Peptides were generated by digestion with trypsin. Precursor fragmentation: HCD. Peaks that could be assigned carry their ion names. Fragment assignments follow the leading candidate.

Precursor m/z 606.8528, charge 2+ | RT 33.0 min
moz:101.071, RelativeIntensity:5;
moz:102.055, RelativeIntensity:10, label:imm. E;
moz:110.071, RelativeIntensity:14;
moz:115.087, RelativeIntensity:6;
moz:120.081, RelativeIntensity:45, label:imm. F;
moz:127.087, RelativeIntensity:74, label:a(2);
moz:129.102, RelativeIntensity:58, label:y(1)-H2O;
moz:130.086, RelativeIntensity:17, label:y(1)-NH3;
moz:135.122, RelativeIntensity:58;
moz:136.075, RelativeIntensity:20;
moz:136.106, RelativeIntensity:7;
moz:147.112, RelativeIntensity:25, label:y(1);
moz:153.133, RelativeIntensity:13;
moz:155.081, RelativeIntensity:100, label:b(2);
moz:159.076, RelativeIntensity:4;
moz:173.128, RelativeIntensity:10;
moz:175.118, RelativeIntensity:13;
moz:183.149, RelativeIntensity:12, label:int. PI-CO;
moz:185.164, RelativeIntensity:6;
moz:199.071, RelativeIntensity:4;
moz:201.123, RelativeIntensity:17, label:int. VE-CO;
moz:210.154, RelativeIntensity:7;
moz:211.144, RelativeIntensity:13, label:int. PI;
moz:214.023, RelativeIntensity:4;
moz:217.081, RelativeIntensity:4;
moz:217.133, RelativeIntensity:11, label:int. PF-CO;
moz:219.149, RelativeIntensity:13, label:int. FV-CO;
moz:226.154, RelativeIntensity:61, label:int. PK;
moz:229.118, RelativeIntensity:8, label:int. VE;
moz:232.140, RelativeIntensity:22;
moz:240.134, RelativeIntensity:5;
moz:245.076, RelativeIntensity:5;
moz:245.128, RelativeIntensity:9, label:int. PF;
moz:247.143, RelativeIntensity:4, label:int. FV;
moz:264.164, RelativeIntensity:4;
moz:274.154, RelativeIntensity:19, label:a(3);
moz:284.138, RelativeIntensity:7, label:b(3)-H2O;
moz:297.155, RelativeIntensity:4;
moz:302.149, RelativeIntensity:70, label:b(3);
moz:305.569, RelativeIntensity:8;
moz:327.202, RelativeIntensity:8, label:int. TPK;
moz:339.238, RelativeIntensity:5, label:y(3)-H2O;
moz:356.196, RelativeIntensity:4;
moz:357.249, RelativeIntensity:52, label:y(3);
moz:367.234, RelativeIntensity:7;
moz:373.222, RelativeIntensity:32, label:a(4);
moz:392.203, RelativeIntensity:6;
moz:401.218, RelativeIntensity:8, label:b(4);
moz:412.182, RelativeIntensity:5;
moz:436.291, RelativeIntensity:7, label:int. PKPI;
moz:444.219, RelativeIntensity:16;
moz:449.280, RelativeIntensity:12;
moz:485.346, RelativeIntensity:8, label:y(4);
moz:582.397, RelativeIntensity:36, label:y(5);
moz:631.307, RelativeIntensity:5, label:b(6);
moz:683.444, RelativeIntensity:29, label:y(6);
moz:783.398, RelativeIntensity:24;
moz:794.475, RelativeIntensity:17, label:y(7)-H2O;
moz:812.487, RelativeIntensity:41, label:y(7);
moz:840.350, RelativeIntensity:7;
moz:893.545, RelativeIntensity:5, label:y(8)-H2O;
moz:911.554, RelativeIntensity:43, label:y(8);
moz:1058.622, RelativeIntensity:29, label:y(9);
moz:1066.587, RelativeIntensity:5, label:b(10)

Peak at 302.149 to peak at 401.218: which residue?
The difference is 99.069, which corresponds to valine (V), residue mass 99.068.

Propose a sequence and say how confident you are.
  GPFVETPKPIK (prob. 99%)

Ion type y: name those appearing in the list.
y1, y3, y4, y5, y6, y7, y8 and y9.

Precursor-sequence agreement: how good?
The theoretical m/z is 606.8530, which gives an error of -0.3 ppm.

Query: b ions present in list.
b2, b3, b4, b6 and b10.